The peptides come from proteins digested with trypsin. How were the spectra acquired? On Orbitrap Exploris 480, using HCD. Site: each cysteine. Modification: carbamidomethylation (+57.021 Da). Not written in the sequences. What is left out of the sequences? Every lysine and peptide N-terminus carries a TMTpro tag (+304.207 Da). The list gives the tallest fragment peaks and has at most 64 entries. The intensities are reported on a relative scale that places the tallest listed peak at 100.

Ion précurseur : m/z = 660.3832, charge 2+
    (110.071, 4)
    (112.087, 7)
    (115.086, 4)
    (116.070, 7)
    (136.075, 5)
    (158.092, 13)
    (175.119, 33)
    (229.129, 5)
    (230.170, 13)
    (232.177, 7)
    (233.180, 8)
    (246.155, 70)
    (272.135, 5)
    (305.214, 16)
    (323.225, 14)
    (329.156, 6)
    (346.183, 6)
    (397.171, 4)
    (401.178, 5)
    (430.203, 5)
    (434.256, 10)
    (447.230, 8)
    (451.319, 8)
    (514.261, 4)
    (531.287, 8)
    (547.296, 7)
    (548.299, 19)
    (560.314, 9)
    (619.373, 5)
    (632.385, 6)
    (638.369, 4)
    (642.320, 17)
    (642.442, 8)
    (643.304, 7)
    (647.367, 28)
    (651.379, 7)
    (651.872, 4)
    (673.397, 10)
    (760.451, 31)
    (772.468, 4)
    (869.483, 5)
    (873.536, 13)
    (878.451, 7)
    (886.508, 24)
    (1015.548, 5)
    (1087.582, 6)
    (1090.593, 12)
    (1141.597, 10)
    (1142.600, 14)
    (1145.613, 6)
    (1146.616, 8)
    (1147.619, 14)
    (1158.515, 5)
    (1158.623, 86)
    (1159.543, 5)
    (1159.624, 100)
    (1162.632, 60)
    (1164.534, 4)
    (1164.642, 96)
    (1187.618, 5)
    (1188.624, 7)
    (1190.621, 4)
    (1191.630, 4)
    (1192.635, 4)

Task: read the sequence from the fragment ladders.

The precursor ion (m/z 660.3832, charge 2+) has a neutral mass of 1318.752 Da.

y ladder as read from the C-terminus, with water plus a proton (19.018) as the base:
y1 175.119: +156.101 = R
y? 346.183: +171.064 = a gap that may be G + N (this step gives no order)
y? 447.230: +101.047 = T
y? 560.314: +113.084 = L/I
y? 673.397: +113.083 = L/I
y? 772.468: +99.071 = V
y? 886.508: +114.040 = N
The gap from the last y ion to the whole peptide (MH+) is 433.25, which corresponds to E with the terminal +304.21

b ions, from the N-terminus, starting at a proton (1.007):
b1 434.256: +433.249 = E with the terminal +304.21
b2 548.299: +114.043 = N
b3 647.367: +99.068 = V
b4 760.451: +113.084 = L/I
b5 873.536: +113.085 = L/I

The steps fix ENVLLT<gap 171.064>R, where a mass stands for residues that they leave open. L = Leu or Ile.

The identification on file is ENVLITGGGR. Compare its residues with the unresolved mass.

171.064: GGG, 171.064 by calculation
The whole peptide comes to 1318.753 Da, against 1318.752 measured.

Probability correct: 99%
Annotation: 112.09 imm(R-NH3); 158.09 y1-NH3; 175.12 y1; 272.14 y3-NH3; 305.21 whole tag; 329.16 y4-NH3; 346.18 y4; 430.20 y5-NH3; 434.26 b1; 447.23 y5; 548.30 b2; 560.31 y6; 619.37 a3; 647.37 b3; 651.38 parent-H2O^2; 651.87 parent-NH3^2; 673.40 y7; 760.45 b4; 772.47 y8; 869.48 y9-NH3; 873.54 b5; 886.51 y9